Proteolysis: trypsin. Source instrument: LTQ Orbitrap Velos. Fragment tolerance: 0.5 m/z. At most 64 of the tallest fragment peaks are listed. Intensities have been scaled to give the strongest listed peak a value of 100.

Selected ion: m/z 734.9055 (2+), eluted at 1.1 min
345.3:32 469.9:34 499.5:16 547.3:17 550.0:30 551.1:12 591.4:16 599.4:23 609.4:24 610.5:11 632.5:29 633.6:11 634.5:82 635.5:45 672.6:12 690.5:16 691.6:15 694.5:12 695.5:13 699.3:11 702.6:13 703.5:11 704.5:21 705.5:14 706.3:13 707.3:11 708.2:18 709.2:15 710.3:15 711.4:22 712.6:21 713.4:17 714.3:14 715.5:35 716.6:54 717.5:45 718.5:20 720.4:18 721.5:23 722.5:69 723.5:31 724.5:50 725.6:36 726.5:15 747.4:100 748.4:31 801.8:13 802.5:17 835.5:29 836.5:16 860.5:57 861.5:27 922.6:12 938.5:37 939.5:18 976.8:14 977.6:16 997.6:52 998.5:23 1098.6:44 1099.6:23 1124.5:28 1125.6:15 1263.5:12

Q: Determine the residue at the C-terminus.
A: Arginine, written R.

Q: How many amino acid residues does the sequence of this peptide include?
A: It has 14 residues.

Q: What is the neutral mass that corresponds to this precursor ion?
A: Applying (m/z − 1.00728) × 2 yields 1467.796 Da.

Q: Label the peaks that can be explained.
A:
345.3  y3
547.3  y5
747.4  y7
860.5  y8
997.6  y9
499.5  y9++
1098.6  y10
550.0  y10++
609.4  b6
722.5  b7
835.5  b8
922.6  b9
1124.5  b11
591.4  b6-H2O
704.5  b7-H2O
694.5  a7
610.5  b6 isotope
723.5  b7 isotope
748.4  y7 isotope
836.5  b8 isotope
861.5  y8 isotope
998.5  y9 isotope
1099.6  y10 isotope
1125.6  b11 isotope

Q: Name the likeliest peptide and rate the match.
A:
1. SLGITHIISSDLGR | 99%

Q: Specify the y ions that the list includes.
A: y3, y5, y7, y8, y9 and y10.

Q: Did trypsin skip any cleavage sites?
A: None.

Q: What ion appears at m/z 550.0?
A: The signal at m/z 550.0 corresponds to y10++, namely the last 10 residues (THIISSDLGR), charge 2+.